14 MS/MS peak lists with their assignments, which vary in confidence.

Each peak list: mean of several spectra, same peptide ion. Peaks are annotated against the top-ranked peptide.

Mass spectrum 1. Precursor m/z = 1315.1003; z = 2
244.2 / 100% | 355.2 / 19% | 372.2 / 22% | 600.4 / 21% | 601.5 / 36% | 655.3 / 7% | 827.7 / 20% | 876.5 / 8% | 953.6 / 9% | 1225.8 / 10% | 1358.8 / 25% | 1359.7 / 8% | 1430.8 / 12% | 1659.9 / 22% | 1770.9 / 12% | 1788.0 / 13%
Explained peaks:
| m/z | ion |
|---|---|
| 244.2 | y2 +PK |
| 601.5 | y5 +EEV |
| 1358.8 | y12 |
| 1659.9 | y15 +DDA |
| 1788.0 | y16 +Q |
| 600.4 | b5 |
| 1770.9 | y16-NH3 |
| 953.6 | b8-NH3 |
| 1359.7 | y12 iso1 |
ID: VEDQQNQQDDAMDAEVVLEEVPK 90%
Explained intensity: 72%
Cleavages seen: 6 of 22

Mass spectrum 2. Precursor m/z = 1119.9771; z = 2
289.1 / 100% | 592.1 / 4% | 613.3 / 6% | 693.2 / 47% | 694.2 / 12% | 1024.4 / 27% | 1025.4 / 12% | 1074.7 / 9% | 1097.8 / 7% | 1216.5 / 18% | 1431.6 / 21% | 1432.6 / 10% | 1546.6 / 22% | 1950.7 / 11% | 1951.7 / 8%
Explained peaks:
| m/z | ion |
|---|---|
| 289.1 | y2 +NR |
| 592.1 | y5 +STD |
| 693.2 | y6 +T |
| 1024.4 | y9 +TDD |
| 1431.6 | b11 |
| 1546.6 | b12 +D |
| 1950.7 | b16 |
| 613.3 | a5 |
| 694.2 | y6 iso1 |
| 1025.4 | y9 iso1 |
| 1432.6 | b11 iso1 |
| 1951.7 | b16 iso1 |
ID: RSPNWIWC[+57.0215]DTDDTSTDNR 90%
Explained intensity: 89%
Cleavages seen: 5 of 17

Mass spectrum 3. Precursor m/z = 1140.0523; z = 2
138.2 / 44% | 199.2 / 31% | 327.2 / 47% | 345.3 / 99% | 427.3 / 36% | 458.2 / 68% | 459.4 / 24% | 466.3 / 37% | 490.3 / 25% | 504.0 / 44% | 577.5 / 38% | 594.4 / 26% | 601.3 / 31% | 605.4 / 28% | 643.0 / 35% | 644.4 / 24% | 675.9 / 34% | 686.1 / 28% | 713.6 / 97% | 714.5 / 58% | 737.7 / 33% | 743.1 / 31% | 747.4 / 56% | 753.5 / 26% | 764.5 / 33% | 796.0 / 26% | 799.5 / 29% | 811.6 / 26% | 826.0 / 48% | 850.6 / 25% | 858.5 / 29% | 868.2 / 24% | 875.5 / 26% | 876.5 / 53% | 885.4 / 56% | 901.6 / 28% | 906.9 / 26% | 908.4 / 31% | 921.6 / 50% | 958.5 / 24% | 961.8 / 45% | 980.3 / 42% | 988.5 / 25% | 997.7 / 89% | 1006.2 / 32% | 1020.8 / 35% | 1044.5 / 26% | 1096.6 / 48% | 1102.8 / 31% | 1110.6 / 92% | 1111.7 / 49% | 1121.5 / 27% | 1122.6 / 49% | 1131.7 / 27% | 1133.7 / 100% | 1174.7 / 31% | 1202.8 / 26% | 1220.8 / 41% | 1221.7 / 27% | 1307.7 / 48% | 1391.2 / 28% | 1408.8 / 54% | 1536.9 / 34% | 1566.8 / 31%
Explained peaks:
| m/z | ion |
|---|---|
| 345.3 | y3 +PTK |
| 458.2 | y4 +L |
| 713.6 | y7 +PAS |
| 850.6 | y8 +H |
| 921.6 | y9 +A |
| 1133.7 | y11 +PD |
| 1220.8 | y12 +S |
| 1307.7 | y13 +S |
| 1408.8 | y14 +T |
| 1536.9 | y15 +Q |
| 997.7 | y19^2+ |
| 1566.8 | b15 |
| 868.2 | b17^2+ +PA |
| 1202.8 | y12-H2O |
| 988.5 | y19-H2O^2+ |
| 466.3 | b5-H2O |
| 594.4 | b6-H2O |
| 459.4 | y4 iso1 |
| 714.5 | y7 iso1 |
| 1221.7 | y12 iso1 |
ID: VGEPTQMQTSSPDAHPASLPTK 99%
Explained intensity: 38%
Cleavages seen: 12 of 21

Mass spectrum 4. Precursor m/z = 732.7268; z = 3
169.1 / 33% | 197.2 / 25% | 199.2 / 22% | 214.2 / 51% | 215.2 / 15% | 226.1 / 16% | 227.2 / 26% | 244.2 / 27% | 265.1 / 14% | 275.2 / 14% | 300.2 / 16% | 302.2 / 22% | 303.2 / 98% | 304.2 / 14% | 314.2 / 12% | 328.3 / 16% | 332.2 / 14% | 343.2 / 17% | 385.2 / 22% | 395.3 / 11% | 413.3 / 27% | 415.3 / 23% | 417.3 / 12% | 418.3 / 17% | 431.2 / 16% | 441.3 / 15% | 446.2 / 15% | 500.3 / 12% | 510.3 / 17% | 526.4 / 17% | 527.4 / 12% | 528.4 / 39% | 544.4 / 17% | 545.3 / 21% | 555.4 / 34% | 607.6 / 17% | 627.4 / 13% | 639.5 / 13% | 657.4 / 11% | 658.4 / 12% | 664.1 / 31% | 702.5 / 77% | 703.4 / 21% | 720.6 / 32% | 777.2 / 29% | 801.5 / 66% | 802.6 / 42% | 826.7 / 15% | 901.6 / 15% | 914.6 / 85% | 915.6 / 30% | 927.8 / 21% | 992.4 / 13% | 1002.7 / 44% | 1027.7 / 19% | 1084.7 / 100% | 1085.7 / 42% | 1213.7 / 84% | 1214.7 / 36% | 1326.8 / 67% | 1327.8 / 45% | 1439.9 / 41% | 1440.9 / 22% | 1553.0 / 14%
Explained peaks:
| m/z | ion |
|---|---|
| 303.2 | y2 +QR |
| 418.3 | y3 +D |
| 555.4 | y4 +H |
| 702.5 | y5 +F |
| 801.5 | y6 +V |
| 914.6 | y7 +L |
| 1027.7 | y8 +I |
| 1084.7 | y9 +G |
| 1213.7 | y10 +E |
| 607.6 | y10^2+ |
| 1326.8 | y11 +L |
| 664.1 | y11^2+ |
| 1439.9 | y12 +I |
| 720.6 | y12^2+ |
| 1553.0 | y13 +I |
| 777.2 | y13^2+ |
| 826.7 | y14^2+ +V |
| 927.8 | y16^2+ +SD |
| 992.4 | y17^2+ +E |
| 214.2 | b2 +VN |
| 343.2 | b3 +E |
| 545.3 | b5 +SD |
| 197.2 | b2-NH3 |
| 413.3 | b4-NH3 |
| 627.4 | b6-NH3 |
| 1002.7 | b18-H2O^2+ |
| 703.4 | y5 iso1 |
| 802.6 | y6 iso1 |
| 915.6 | y7 iso1 |
| 1085.7 | y9 iso1 |
| 1214.7 | y10 iso1 |
| 1327.8 | y11 iso1 |
| 1440.9 | y12 iso1 |
ID: VNESDVIILEGILVFHDQR 99%
Explained intensity: 71%
Cleavages seen: 15 of 18

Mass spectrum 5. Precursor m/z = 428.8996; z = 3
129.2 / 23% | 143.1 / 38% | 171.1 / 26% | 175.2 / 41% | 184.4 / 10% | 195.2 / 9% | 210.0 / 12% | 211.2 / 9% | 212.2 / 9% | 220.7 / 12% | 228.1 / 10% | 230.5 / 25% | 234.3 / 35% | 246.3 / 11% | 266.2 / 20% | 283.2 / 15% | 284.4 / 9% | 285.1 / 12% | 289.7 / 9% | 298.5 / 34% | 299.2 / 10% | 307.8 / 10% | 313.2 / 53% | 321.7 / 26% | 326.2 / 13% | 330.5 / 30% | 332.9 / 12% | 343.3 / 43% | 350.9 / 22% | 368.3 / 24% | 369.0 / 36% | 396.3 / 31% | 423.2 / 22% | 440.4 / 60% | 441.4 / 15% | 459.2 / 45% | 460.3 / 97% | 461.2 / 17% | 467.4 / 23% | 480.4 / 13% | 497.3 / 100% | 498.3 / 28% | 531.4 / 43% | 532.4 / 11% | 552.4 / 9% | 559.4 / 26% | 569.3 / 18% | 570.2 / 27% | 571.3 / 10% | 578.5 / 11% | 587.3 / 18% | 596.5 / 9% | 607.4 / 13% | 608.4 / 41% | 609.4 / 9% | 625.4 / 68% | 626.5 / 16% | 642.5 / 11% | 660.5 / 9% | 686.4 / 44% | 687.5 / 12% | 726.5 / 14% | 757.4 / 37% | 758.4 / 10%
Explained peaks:
| m/z | ion |
|---|---|
| 175.2 | y1 +R |
| 246.3 | y2 +A |
| 343.3 | y3 +P |
| 440.4 | y4 +P |
| 497.3 | y5 +G |
| 625.4 | y6 +Q |
| 726.5 | y7 +T |
| 460.3 | b4 |
| 559.4 | b5 +V |
| 660.5 | b6 +T |
| 326.2 | y3-NH3 |
| 313.2 | b3 or y6^2+ |
| 441.4 | y4 iso1 |
| 461.2 | b4 iso1 |
| 498.3 | y5 iso1 |
| 626.5 | y6 iso1 |
ID: RVGM[+15.9949]VTQGPPAR 99%
Explained intensity: 39%
Cleavages seen: 8 of 11

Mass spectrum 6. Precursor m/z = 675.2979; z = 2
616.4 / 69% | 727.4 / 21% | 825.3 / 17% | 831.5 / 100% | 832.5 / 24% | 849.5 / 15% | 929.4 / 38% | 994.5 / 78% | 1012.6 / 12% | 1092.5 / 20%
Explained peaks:
| m/z | ion |
|---|---|
| 929.4 | y8 |
| 1092.5 | y9 +Y |
| 616.4 | y6-H3PO4 |
| 825.3 | y7-NH3 |
| 831.5 | y8-H3PO4 |
| 994.5 | y9-H3PO4 |
| 832.5 | y8-H3PO4 iso1 |
ID: SGLYSQGFS[+79.9663]PAR 90%
Explained intensity: 88%
Cleavages seen: 2 of 11

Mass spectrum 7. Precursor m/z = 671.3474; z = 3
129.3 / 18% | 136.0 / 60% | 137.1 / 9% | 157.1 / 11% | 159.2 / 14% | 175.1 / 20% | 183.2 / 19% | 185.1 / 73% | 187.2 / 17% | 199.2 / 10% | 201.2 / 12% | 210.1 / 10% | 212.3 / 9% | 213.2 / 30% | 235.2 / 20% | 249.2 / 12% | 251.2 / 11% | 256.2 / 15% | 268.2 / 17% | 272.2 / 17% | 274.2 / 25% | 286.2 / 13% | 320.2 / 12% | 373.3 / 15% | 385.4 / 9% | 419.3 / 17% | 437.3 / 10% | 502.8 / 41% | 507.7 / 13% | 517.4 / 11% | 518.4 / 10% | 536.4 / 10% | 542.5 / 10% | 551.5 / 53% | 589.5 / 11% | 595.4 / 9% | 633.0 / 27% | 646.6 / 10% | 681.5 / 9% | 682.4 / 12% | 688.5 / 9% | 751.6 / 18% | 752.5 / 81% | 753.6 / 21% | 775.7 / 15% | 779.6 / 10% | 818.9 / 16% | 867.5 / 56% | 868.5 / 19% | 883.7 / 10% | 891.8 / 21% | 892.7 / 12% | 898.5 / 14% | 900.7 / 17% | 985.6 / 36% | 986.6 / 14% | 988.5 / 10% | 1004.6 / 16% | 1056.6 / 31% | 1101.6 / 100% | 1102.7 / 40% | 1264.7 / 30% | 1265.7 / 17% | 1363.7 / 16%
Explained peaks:
| m/z | ion |
|---|---|
| 175.1 | y1 +R |
| 272.2 | y2 +P |
| 385.4 | y3 +I |
| 589.5 | y5 +GF |
| 752.5 | y6 +Y |
| 867.5 | y7 +N[+0.9840] |
| 1004.6 | y8 +H |
| 502.8 | y8^2+ |
| 1101.6 | y9 +P |
| 551.5 | y9^2+ |
| 1264.7 | y10 +Y |
| 633.0 | y10^2+ |
| 1363.7 | y11 +V |
| 682.4 | y11^2+ |
| 775.7 | y13^2+ +SV |
| 517.4 | y13^3+ |
| 818.9 | y14^2+ +S |
| 900.7 | y15^2+ +Y |
| 213.2 | b2 +VL |
| 185.1 | a2 |
| 136.0 | imm(Y) |
| 753.6 | y6 iso1 |
| 868.5 | y7 iso1 |
| 1102.7 | y9 iso1 |
| 1265.7 | y10 iso1 |
ID: VLYSSVVYPHN[+0.9840]YGFIPR 99%
Explained intensity: 59%
Cleavages seen: 13 of 16

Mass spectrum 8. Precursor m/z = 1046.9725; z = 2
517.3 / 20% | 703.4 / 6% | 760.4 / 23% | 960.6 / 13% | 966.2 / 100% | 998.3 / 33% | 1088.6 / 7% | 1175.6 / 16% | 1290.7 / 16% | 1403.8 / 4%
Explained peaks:
| m/z | ion |
|---|---|
| 517.3 | y4 |
| 703.4 | y6 +SV |
| 760.4 | y7 +G |
| 1088.6 | y10 +EAQ |
| 1175.6 | y11 +S |
| 1290.7 | y12 +D |
| 1403.8 | y13 +L |
ID: SSNQSGELDSEAQGSVLNDR 90%
Explained intensity: 39%
Cleavages seen: 7 of 19

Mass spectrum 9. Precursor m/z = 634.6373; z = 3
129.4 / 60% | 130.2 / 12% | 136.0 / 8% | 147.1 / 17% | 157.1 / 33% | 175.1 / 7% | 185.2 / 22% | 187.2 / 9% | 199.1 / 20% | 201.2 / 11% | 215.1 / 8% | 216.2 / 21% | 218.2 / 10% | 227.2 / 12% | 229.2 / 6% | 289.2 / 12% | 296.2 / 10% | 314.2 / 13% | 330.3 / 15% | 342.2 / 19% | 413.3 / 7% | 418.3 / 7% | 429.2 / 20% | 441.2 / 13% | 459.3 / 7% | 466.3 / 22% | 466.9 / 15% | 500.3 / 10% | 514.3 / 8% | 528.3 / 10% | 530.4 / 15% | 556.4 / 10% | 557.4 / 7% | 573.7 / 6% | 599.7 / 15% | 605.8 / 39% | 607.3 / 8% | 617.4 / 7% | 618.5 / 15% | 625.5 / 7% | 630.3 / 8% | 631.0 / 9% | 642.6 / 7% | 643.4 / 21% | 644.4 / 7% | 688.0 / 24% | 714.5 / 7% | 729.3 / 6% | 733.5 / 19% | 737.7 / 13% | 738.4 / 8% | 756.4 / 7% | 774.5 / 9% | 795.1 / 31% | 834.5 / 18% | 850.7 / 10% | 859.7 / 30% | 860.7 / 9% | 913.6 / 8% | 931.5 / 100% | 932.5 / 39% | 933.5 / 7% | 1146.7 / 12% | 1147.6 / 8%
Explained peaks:
| m/z | ion |
|---|---|
| 147.1 | y1 +K |
| 218.2 | y2 +A |
| 289.2 | y3 +A |
| 418.3 | y4 +E |
| 618.5 | y6 +AE |
| 733.5 | y7 +D |
| 834.5 | y8 +T |
| 931.5 | y9 +P |
| 466.3 | y9^2+ |
| 1146.7 | y11 +SK |
| 630.3 | y12^2+ +L |
| 688.0 | y13^2+ +D |
| 459.3 | y13^3+ |
| 737.7 | y14^2+ +V |
| 795.1 | y15^2+ +D |
| 859.7 | y16^2+ +E |
| 605.8 | y17^3+ +P |
| 185.2 | b2 +SP |
| 314.2 | b3 +E |
| 429.2 | b4 +D |
| 215.1 | b4^2+ |
| 528.3 | b5 +V |
| 643.4 | b6 +D |
| 756.4 | b7 +L |
| 201.2 | y2-NH3 |
| 850.7 | y16-H2O^2+ |
| 296.2 | b3-H2O |
| 157.1 | a2 |
| 644.4 | b6 iso1 |
| 932.5 | y9 iso1 |
| 1147.6 | y11 iso1 |
ID: SPEDVDLSKPTDAEEAAK 99%
Explained intensity: 61%
Cleavages seen: 15 of 17

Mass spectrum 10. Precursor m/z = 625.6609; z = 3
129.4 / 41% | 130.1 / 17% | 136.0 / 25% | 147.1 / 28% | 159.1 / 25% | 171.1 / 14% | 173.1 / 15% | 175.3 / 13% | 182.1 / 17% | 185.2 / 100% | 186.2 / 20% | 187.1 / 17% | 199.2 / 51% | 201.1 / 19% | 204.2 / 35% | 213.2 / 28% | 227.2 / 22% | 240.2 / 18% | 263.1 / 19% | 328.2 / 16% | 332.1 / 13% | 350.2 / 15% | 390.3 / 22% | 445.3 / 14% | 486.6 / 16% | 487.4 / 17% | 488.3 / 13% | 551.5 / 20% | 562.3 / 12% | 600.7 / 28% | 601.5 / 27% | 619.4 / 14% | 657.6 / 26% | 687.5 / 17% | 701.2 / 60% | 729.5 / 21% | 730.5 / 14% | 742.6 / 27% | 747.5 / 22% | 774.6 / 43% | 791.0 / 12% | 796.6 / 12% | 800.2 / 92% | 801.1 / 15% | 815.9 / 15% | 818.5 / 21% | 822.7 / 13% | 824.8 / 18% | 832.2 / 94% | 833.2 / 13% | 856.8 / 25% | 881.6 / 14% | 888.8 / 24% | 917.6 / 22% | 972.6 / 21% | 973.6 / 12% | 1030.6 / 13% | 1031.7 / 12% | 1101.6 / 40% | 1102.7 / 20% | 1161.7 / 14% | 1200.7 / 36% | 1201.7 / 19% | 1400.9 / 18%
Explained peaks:
| m/z | ion |
|---|---|
| 147.1 | y1 +K |
| 204.2 | y2 +G |
| 390.3 | y3 +W |
| 729.5 | y6 +PEL |
| 972.6 | y8 +SR |
| 1101.6 | y9 +E |
| 551.5 | y9^2+ |
| 1200.7 | y10 +V |
| 657.6 | y11^2+ +L |
| 1400.9 | y12 +S |
| 701.2 | y12^2+ |
| 774.6 | y13^2+ +M[+15.9949] |
| 832.2 | y14^2+ +D |
| 888.8 | y15^2+ +L |
| 213.2 | b2 +VL |
| 328.2 | b3 +D |
| 562.3 | b5 +M[+15.9949]S |
| 185.2 | a2 |
| 159.1 | imm(W) |
| 973.6 | y8 iso1 |
| 1102.7 | y9 iso1 |
| 1201.7 | y10 iso1 |
ID: VLDM[+15.9949]SLVESRPELWGK 99%
Explained intensity: 46%
Cleavages seen: 12 of 15

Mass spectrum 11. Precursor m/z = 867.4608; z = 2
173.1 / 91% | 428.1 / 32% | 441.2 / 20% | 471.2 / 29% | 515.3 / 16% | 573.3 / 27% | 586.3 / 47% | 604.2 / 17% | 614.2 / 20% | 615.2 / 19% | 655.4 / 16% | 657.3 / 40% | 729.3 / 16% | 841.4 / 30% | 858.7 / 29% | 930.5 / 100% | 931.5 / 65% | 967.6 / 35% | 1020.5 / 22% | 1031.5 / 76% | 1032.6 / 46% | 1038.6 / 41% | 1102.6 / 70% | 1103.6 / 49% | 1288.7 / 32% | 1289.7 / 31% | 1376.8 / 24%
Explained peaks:
| m/z | ion |
|---|---|
| 573.3 | y5 |
| 930.5 | y8 +PLM[+15.9949] |
| 1031.5 | y9 +T |
| 1102.6 | y10 +A |
| 1288.7 | y11 +W |
| 428.1 | b5-H2O |
| 614.2 | b6-H2O |
| 173.1 | a2 |
| 604.2 | a6 |
| 858.7 | p-H2O^2+ |
| 931.5 | y8 iso1 |
| 1032.6 | y9 iso1 |
| 1103.6 | y10 iso1 |
| 1289.7 | y11 iso1 |
ID: SLGTSWATPLM[+15.9949]LALEK 90%
Explained intensity: 66%
Cleavages seen: 5 of 15

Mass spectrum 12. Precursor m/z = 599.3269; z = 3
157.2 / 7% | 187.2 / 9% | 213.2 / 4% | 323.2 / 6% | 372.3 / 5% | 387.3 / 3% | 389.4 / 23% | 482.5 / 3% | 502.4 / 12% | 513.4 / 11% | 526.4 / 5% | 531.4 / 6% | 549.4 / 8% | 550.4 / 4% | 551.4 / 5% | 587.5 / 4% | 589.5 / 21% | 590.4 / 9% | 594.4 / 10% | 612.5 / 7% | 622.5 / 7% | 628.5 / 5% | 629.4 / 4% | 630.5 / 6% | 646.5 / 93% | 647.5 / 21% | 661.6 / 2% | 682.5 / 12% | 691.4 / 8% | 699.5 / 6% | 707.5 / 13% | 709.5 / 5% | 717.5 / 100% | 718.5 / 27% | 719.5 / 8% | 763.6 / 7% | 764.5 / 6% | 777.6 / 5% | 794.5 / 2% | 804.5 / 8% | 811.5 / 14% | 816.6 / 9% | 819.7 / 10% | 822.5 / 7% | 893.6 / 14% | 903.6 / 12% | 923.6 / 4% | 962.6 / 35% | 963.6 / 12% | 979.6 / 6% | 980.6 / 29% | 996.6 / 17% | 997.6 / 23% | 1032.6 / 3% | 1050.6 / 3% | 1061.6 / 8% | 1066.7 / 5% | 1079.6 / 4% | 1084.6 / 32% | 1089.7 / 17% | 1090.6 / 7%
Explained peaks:
| m/z | ion |
|---|---|
| 389.4 | y3 +TIR |
| 502.4 | y4 +I |
| 589.5 | y5 +S |
| 646.5 | y6 +G |
| 717.5 | y7 +A |
| 816.6 | y8 +V |
| 903.6 | y9 +S |
| 1032.6 | y10 +E |
| 1089.7 | y11 +G |
| 819.7 | y16^2+ |
| 594.4 | b6 |
| 707.5 | b7 +L |
| 764.5 | b8 +G |
| 893.6 | b9 +E |
| 980.6 | b10 +S |
| 1079.6 | b11 +V |
| 811.5 | b17^2+ |
| 157.2 | y1-H2O |
| 628.5 | y6-H2O |
| 699.5 | y7-H2O |
| 962.6 | b10-H2O |
| 1061.6 | b11-H2O |
| 531.4 | b11-H2O^2+ |
| 590.4 | y5 iso1 |
| 647.5 | y6 iso1 |
| 718.5 | y7 iso1 |
| 963.6 | b10-H2O iso1 |
| 1090.6 | y11 iso1 |
ID: SALANHLGESVAGSITIR 99%
Explained intensity: 69%
Cleavages seen: 12 of 17

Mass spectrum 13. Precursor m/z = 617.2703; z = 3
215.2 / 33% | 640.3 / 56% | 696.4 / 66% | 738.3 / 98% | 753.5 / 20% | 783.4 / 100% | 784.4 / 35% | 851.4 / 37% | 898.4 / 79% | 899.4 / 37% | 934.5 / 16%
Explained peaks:
| m/z | ion |
|---|---|
| 696.4 | y6 |
| 783.4 | y7 +S |
| 898.4 | y8 +D |
| 738.3 | b6 |
| 851.4 | b7 +L |
| 640.3 | b6-H3PO4 |
| 934.5 | b8-H2O |
| 753.5 | b7-H3PO4 or y13^2+ |
| 784.4 | y7 iso1 |
| 899.4 | y8 iso1 |
ID: TRSS[+79.9663]PELTDSSTEGFR 45%; TRS[+79.9663]SPELTDSSTEGFR 40%; T[+79.9663]RSSPELTDSSTEGFR 5%
These differ only in where the modification sits.

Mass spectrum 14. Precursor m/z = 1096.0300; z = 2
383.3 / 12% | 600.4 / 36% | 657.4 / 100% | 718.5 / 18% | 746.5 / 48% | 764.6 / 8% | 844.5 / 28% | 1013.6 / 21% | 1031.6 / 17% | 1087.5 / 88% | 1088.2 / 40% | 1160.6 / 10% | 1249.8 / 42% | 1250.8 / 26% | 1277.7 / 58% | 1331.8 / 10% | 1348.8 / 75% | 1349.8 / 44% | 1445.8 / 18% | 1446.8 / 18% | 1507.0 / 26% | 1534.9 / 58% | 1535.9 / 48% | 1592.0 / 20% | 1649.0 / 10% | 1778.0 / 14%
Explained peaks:
| m/z | ion |
|---|---|
| 600.4 | y7 |
| 657.4 | y8 +G |
| 1160.6 | y12 |
| 1348.8 | y14 +TS |
| 1445.8 | y15 +P |
| 746.5 | b7 |
| 1031.6 | b10 +PTS |
| 1277.7 | b12 +FV |
| 1534.9 | b14 +AW |
| 1592.0 | b15 +G |
| 1649.0 | b16 +G |
| 1331.8 | b13-NH3 |
| 844.5 | b17-H2O^2+ |
| 718.5 | a7 |
| 1249.8 | a12 |
| 1507.0 | a14 |
| 1013.6 | y11 or b10-H2O |
| 1087.5 | p-H2O^2+ |
| 1349.8 | y14 iso1 |
| 1446.8 | y15 iso1 |
| 1535.9 | b14 iso1 |
ID: RISNSTSPTSFVAWGGGAGTTH 90%
Explained intensity: 89%
Cleavages seen: 7 of 21

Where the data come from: organism=Zea mays. Fragmentation used: HCD. Fragment m/z values are accurate only to about 0.5.